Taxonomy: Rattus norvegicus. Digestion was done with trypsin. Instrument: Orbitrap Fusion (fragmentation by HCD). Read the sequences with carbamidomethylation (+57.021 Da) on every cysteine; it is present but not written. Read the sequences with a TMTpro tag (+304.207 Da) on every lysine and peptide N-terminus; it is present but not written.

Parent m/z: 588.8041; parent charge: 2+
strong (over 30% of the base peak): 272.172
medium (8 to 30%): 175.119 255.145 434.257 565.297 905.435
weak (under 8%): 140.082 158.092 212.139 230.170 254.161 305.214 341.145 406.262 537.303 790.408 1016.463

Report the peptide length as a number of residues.
Residues: 7.

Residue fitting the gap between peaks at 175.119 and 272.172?
The peaks are 97.053 apart, matching proline (P) with residue mass 97.053.

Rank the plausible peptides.
EMPQDPR
Probability correct: 0.99
Other candidates: none

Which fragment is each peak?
[(175.119, "y1"), (272.172, "y2"), (434.257, "b1"), (565.297, "b2"), (790.408, "b4"), (905.435, "b5"), (158.092, "y1-NH3"), (254.161, "y2-H2O"), (255.145, "y2-NH3"), (406.262, "a1"), (537.303, "a2"), (341.145, "internal PQD"), (305.214, "tag ion")]

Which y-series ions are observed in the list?
y1 and y2.

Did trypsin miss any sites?
No.